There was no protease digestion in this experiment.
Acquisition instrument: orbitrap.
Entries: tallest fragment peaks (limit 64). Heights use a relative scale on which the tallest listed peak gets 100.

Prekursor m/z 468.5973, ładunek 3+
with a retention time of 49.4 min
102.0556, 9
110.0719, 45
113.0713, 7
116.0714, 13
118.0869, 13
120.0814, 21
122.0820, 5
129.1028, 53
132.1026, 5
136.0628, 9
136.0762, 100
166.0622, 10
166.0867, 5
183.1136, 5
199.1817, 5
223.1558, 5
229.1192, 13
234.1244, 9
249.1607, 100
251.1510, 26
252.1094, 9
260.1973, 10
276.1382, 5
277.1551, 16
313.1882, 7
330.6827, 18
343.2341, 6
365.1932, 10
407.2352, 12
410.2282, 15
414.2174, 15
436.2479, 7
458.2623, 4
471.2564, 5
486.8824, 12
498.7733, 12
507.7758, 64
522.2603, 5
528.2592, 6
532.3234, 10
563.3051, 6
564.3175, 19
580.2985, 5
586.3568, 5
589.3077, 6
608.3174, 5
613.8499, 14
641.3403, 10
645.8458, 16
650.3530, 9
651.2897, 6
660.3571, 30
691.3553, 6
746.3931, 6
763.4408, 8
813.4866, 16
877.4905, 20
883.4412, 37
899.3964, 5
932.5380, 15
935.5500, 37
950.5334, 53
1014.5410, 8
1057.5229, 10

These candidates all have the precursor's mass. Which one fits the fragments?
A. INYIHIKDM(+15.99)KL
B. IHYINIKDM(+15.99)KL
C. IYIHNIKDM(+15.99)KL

Which one? C, IYIHNIKDM(+15.99)KL. Matched b and y ion counts: 8 for A, 11 for B and 13 for C.

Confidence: confident
Fragment matches: 110.07 (imm H), 132.10 (y1), 136.08 (imm Y), 223.16 (IH-CO internal), 249.16 (a2), 251.15 (IH internal), 252.11 (HN internal), 260.20 (y2), 276.14 (M(+15.99)K internal), 277.16 (b2), 343.23 (y3-CH4SO), 365.19 (IHN internal), 407.24 (y3), 414.22 (YIH internal), 458.26 (y4-CH4SO), 471.26 (NIKD internal), 498.77 (y8-H2O^2), 507.78 (y8^2), 522.26 (y4), 528.26 (YIHN internal), 564.32 (y9^2), 586.36 (y5-CH4SO), 613.85 (y10-CH4SO^2), 641.34 (b5), 645.85 (y10^2), 650.35 (y5), 763.44 (y6), 813.49 (y7-CH4SO), 877.49 (y7), 1014.54 (y8)